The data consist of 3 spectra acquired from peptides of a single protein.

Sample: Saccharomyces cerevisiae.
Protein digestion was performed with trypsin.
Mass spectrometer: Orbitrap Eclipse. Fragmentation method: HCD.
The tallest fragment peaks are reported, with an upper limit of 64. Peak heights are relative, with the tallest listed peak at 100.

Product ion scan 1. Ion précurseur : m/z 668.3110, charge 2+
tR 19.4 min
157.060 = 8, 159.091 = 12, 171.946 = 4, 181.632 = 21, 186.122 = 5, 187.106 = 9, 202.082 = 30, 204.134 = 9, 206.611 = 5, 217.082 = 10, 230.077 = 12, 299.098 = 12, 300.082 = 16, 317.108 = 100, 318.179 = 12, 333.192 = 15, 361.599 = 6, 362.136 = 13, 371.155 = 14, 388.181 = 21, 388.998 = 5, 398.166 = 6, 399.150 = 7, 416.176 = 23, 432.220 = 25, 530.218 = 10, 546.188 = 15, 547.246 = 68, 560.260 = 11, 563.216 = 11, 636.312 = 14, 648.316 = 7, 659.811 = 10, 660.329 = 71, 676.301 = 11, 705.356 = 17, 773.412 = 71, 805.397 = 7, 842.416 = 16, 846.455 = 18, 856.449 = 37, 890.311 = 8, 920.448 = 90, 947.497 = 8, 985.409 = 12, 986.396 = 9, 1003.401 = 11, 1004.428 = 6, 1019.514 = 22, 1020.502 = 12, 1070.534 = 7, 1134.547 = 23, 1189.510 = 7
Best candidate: SNDVM[Oxidation]IIDNNGK
Probability correct: 0.99
Assignments: 317.108 b3; 920.448 y8; 660.329 y6; 773.412 y7; 547.246 y5; 856.449 y8-CH4SO; 202.082 b2; 432.220 y4; 416.176 b4; 1134.547 y10; 1019.514 y9; 388.181 a4; 300.082 b3-NH3; 546.188 b5-NH3; 636.312 precursor-CH4SO++; 362.136 int DVM[Oxidation]; 318.179 y3; 299.098 b3-H2O; 230.077 int ND; 563.216 b5; 676.301 b6; 530.218 y5-NH3; 187.106 y2-NH3; 204.134 y2; 399.150 b4-NH3; 1189.510 b11; 398.166 b4-H2O; 186.122 y2-H2O

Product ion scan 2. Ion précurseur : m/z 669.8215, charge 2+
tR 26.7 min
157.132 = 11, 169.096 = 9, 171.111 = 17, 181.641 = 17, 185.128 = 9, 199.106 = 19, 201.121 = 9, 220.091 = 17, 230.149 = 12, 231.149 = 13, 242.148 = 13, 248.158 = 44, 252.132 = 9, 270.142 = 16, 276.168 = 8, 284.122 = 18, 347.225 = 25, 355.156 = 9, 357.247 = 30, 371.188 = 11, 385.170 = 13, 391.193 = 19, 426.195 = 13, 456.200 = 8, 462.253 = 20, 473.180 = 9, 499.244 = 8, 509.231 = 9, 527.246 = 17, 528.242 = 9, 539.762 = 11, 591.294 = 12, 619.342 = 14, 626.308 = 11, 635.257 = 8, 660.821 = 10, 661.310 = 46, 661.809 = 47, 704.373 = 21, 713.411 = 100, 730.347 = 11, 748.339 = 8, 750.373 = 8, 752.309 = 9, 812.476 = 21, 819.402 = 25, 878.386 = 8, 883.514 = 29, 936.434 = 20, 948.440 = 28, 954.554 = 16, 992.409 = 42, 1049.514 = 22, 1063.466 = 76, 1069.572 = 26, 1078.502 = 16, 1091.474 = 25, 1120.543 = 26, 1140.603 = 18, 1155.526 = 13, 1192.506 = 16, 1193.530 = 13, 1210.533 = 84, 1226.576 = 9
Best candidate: KFDEDLEDVTK
Probability correct: 0.99
Assignments: 1210.533 y10; 1063.466 y9; 661.809 precursor-NH3++ isotope; 661.310 precursor-NH3++; 248.158 y2; 992.409 b8; 948.440 y8; 819.402 y7; 1091.474 b9; 347.225 y3; 704.373 y6; 462.253 y4; 391.193 b3; 230.149 y2-H2O; 591.294 y5; 201.121 int VT; 473.180 int DEDL; 748.339 b6; 276.168 b2; 635.257 b5

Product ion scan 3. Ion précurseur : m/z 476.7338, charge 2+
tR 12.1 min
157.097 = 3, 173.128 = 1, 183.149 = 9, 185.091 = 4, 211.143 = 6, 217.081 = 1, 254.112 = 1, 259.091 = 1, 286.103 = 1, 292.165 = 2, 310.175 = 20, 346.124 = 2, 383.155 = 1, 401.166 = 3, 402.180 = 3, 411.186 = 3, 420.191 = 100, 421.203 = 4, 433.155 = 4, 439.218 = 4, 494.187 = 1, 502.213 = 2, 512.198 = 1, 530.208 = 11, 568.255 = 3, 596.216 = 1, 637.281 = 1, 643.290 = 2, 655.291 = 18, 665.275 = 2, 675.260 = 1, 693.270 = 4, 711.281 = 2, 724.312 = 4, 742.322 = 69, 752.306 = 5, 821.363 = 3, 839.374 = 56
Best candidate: LPSSEEYK
Probability correct: 0.99
Assignments: 420.191 y7++; 742.322 y6; 839.374 y7; 310.175 y2; 655.291 y5; 530.208 int PSSEE; 183.149 a2; 211.143 b2; 693.270 int PSSEEY; 185.091 int PS; 433.155 int SSEE; 421.203 y3-H2O; 724.312 y6-H2O; 439.218 y3; 568.255 y4; 157.097 int PS-CO; 411.186 y7-H2O++; 821.363 y7-H2O; 401.166 int PSSE; 346.124 int SEE; 643.290 b6; 292.165 y2-H2O; 259.091 int EE; 637.281 y5-H2O; 217.081 int SE

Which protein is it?
Pheromone-processing carboxypeptidase KEX1 (KEX1, P09620).

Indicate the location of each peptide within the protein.
LPSSEEYK (23-30), KFDEDLEDVTK (161-171), SNDVMIIDNNGK (488-499).

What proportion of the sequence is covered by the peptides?
Of the 729 residues in the protein, the peptides cover 31, or 4%.